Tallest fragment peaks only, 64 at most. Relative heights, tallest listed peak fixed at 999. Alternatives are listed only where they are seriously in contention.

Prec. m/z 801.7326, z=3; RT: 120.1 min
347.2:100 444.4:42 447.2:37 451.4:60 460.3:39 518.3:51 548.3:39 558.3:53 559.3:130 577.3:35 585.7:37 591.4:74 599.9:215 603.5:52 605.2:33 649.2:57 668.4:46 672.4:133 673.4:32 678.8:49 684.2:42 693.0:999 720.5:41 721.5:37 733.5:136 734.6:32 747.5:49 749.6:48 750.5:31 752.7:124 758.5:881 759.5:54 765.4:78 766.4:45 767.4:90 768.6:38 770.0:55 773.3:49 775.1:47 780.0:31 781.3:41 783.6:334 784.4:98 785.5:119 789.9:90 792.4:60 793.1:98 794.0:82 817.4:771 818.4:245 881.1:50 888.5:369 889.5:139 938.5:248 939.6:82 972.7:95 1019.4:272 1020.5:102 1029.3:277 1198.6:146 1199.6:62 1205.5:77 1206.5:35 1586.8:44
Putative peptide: [TMTpro]-YTVVGNPYWMAPEMIN[Deamidated]GR
Estimated probability: 0.95
PTMs: a TMTpro tag on the N-terminus and deamidation on N16
Explained intensity: 70%
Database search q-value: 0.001
Species: Rattus norvegicus
Observed mass: 2402.176 Da
Order taken from the database: Y1-V3, G5-N6, P7-Y8, N16-R18
Marked peaks:
b9++	693.0
b10++	758.5
y7	817.4
y8	888.5
b15++	1029.3
y9	1019.4
b6	938.5
y7 M+1	818.4
b8++	599.9
b8	1198.6
y8 M+1	889.5
y12++	733.5
y9 M+1	1020.5
y3	347.2
b14++	972.7
b4	767.4
b6 M+1	939.6
y10	1205.5
y5	591.4
b8 M+1	1199.6
y10++	603.5
b3	668.4
b11	1586.8
y6	720.5
y4	460.3
b4 M+1	768.6
y10 M+1	1206.5

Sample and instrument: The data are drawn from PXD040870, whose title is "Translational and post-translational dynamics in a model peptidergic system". Sample organism: Rattus norvegicus. Experimental condition: strain: Sprague Dawley; material: supraoptic nucleus (neuronal cell bodies); group: treatments mixed within TMT plex: control and 48 h water deprivation; fraction: 12. The protease used was trypsin. Setup: Orbitrap Fusion Lumos, CID. The fragment scans are low resolution (about ±0.5 m/z).